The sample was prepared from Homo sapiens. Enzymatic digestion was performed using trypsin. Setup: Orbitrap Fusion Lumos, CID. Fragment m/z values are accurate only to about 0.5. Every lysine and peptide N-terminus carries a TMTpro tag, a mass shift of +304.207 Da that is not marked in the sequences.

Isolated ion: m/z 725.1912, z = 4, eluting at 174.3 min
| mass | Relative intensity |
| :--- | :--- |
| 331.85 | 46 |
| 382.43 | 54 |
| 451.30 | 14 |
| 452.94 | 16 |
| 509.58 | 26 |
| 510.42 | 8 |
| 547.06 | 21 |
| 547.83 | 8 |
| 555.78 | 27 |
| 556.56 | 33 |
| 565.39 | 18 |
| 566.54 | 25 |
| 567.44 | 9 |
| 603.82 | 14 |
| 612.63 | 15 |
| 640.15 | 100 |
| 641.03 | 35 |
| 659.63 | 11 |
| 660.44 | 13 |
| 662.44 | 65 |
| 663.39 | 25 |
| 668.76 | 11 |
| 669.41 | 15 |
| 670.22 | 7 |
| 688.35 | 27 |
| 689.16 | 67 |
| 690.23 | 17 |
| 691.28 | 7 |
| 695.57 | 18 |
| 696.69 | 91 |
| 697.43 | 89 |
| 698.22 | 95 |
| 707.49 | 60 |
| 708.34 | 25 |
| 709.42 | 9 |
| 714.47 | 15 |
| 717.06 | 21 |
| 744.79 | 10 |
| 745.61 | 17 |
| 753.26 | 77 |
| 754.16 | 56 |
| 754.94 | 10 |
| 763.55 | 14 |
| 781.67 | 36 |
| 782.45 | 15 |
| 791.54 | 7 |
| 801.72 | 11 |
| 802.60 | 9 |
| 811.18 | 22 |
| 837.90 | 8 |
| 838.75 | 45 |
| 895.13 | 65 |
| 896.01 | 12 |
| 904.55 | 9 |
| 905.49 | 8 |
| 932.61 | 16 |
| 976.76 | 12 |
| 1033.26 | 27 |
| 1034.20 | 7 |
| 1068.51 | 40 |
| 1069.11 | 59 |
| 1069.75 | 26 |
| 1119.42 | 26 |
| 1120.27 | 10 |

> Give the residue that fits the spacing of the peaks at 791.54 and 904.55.
Between the peaks lies a gap of 113.01, matching leucine or isoleucine (L/I), for which the residue mass is 113.08.

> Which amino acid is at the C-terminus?
K (lysine).

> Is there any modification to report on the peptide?
None.

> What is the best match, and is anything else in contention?
FIPELINFLLGILYIATPNK
Conf.: near certain, 99%

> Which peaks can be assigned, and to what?
697.43 [y10++]; 753.26 [b10++]; 662.44 [y3 or b3]; 382.43 [y4++]; 331.85 [y3++ or b3++]; 1068.51 [b16++]; 781.67 [b11++]; 555.78 [y7++]; 565.39 [y2 or b2]; 612.63 [y8++]; 763.55 [y4]; 451.30 [y1]; 904.55 [b5]; 837.90 [b12++]; 791.54 [b4]

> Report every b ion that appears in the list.
b4, b5, b10, b11, b12 and b16.

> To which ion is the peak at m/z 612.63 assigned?
m/z 612.63 is identified as y8++, representing the last 8 residues (LYIATPNK), charge 2+.

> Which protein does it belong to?
Nucleolar protein 14 (NOP14, P78316), residues 608 to 627.

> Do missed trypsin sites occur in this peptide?
None.